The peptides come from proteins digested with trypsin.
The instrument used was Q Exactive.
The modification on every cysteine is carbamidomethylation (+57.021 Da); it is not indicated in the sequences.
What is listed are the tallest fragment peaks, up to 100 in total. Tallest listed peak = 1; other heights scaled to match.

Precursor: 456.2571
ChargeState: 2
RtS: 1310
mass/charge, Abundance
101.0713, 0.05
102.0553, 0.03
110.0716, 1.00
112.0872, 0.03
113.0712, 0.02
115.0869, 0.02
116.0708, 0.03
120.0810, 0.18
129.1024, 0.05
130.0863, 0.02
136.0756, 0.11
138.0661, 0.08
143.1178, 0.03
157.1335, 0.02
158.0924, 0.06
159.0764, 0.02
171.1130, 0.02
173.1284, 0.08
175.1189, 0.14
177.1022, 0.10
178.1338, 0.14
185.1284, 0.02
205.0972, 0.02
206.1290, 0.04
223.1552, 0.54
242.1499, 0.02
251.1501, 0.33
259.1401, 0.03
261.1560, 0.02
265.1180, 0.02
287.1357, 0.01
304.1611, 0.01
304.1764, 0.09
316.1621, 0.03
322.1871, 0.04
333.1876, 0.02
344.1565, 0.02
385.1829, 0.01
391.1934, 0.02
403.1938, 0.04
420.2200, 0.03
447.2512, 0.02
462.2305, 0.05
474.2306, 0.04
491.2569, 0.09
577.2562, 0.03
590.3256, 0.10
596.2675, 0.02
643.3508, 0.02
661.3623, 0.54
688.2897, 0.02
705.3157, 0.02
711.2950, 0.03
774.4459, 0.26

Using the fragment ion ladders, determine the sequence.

Precursor m/z = 456.2571, charge = 2+, neutral mass = 910.500 Da.

y-ion series, C-terminus onward, starting at 19.018 (water plus a proton):
y1 175.1189: +156.1011 = R
y3 333.1876: +158.0687 = tentatively A + S, or G + T, order unknown
y4 420.2200: +87.0324 = S
y5 491.2569: +71.0369 = A
y6 590.3256: +99.0687 = V
y7 661.3623: +71.0367 = A
y8 774.4459: +113.0836 = L/I
From the last y ion to the whole peptide (MH+): 137.06 = H

b-ion ladder, read starting at the N-terminus, from a single proton (1.007):
b2 251.1501: +250.1428 = tentatively H + L/I, order unknown
b3 322.1871: +71.0370 = A

From these steps alone: HLAVAS<158.0687>R. Mass does not tell L from I, so L stands for either.

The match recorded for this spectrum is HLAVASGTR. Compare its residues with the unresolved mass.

158.0687 = GT (calculated 158.069)
Peptide mass: 910.498 Da (calculated).

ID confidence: 99%
Marked peaks: 175.1189 (y1 +R) | 333.1876 (y3 +GT) | 420.2200 (y4 +S) | 491.2569 (y5 +A) | 590.3256 (y6 +V) | 661.3623 (y7 +A) | 774.4459 (y8 +L) | 251.1501 (b2 +HL) | 322.1871 (b3 +A) | 158.0924 (y1-NH3) | 259.1401 (y2-NH3) | 316.1621 (y3-NH3) | 403.1938 (y4-NH3) | 474.2306 (y5-NH3) | 643.3508 (y7-H2O) | 304.1764 (b3-H2O) | 223.1552 (a2) | 447.2512 (parent-H2O 2+) | 143.1178 (internal AV-CO) | 157.1335 (internal LA-CO) | 159.0764 (internal AS) | 171.1130 (internal AV) | 185.1284 (internal LA) | 242.1499 (internal AVA) | 110.0716 (imm(H)) | 112.0872 (imm(R-NH3))